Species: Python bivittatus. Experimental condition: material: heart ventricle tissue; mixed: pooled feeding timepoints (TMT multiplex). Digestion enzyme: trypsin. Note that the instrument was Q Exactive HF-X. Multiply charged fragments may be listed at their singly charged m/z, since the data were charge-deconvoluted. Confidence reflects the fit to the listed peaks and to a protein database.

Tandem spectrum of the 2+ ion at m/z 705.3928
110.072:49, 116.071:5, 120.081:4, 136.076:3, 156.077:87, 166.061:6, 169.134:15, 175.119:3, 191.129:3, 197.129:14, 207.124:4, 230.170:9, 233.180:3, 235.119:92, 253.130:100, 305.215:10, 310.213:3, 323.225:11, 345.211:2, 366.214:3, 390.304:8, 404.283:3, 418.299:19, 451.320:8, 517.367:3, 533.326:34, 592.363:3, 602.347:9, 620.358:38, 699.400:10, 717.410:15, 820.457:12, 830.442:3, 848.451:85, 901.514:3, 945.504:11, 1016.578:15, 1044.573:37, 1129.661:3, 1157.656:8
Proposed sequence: (tmtpro)-IDSPMPVIPH, 0.99
Elemental formula: C58[13C]7H105N13[15N]2O17S
Theoretical neutral mass: 1408.7709 Da
Precursor mass error: +0.1 ppm
Share of listed intensity explained: 91%
Backbone bonds with an ion: 9 of 9
Species: Python bivittatus
Specificity: one end was not made by the enzyme
Fragment matches:
- imm H, 110.072
- y1, 156.077
- int PV-CO, 169.134
- int PV, 197.129
- y2-H2O, 235.119
- y2, 253.130
- intact tag, 305.215
- int PVI, 310.213
- y3, 366.214
- a1, 390.304
- b1, 418.299
- b2, 533.326
- a3, 592.363
- b3-H2O, 602.347
- b3, 620.358
- b4-H2O, 699.400
- b4, 717.410
- a5, 820.457
- b5-H2O, 830.442
- b5, 848.451
- b6, 945.504
- a7, 1016.578
- b7, 1044.573
- a8, 1129.661
- b8, 1157.656